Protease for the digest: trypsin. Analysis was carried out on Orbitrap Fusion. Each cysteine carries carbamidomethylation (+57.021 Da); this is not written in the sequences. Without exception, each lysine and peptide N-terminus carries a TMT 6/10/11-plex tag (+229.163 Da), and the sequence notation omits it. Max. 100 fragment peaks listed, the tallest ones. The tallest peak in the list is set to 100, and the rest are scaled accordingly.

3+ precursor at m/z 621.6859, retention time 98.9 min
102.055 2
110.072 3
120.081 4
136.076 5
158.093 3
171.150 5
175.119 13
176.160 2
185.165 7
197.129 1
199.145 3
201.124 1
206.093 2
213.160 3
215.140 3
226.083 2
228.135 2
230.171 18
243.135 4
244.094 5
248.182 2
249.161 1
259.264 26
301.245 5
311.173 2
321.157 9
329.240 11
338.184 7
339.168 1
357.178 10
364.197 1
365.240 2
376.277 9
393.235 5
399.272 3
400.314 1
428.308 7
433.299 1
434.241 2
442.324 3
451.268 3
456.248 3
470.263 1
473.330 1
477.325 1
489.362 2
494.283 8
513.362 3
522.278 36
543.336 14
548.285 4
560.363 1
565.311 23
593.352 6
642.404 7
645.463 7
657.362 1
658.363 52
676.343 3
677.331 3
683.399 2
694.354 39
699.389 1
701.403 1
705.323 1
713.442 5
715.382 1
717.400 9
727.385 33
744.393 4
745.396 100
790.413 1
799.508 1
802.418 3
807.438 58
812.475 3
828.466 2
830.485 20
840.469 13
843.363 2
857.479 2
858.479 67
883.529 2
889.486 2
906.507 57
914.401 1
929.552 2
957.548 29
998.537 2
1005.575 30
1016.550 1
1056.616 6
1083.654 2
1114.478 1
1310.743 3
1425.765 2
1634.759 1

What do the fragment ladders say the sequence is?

The precursor has m/z 621.6859 and charge 3+, which gives a neutral mass of 1862.036 Da.

y fragments, read from the C-terminus, starting with one water and one proton (19.018):
y1 175.119: +156.101 = R
y2 338.184: +163.065 = Y
y3 451.268: +113.084 = L/I
y4 565.311: +114.043 = N
y5 694.354: +129.043 = E
y6 807.438: +113.084 = L/I
y7 906.507: +99.069 = V
y8 1005.575: +99.068 = V
Last y ion to whole peptide (MH+): 857.47 = residues left unassigned

b series, read from the N-terminus, beginning at a proton (1.007):
b1 329.240: +328.233 = V with the terminal +229.16
b2 428.308: +99.068 = V
b3 543.336: +115.028 = D
b4 658.363: +115.027 = D
b5 745.396: +87.033 = S
b6 858.479: +113.083 = L/I
b7 957.548: +99.069 = V
b8 1056.616: +99.068 = V

matched_peptide = VVDDSIVVIENIYR; calculated_mass = 1862.035 Da. Note that the steps do not separate L from I.

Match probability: 99%
Fragment matches: 745.396: b5, 858.479: b6, 807.438: y6, 906.507: y7, 658.363: b4, 694.354: y5, 727.385: b5-H2O, 1005.575: y8, 957.548: b7, 565.311: y4, 830.485: a6, 230.171: whole tag, 543.336: b3, 175.119: y1, 840.469: b6-H2O, 329.240: b1, 357.178: IEN internal, 717.400: a5, 321.157: y2-NH3, 494.283: y8-H2O^2, 338.184: y2, 428.308: b2, 185.165: IV-CO internal, 1056.616: b8, 244.094: EN internal, 136.076: Imm-Y, 171.150: VV-CO internal, 301.245: a1, 548.285: y4-NH3, 243.135: IE internal, 456.248: VIEN internal, 451.268: y3, 676.343: y5-H2O, 213.160: IV internal, 677.331: y5-NH3, 158.093: y1-NH3, 215.140: IE-CO internal, 199.145: VV internal, 102.055: Imm-E, 228.135: NI internal, 889.486: y7-NH3, 929.552: a7, 434.241: y3-NH3, 226.083: EN-H2O internal, 790.413: y6-NH3, 201.124: SI internal, 339.168: y5-NH3^2, 400.314: a2, 470.263: IENI internal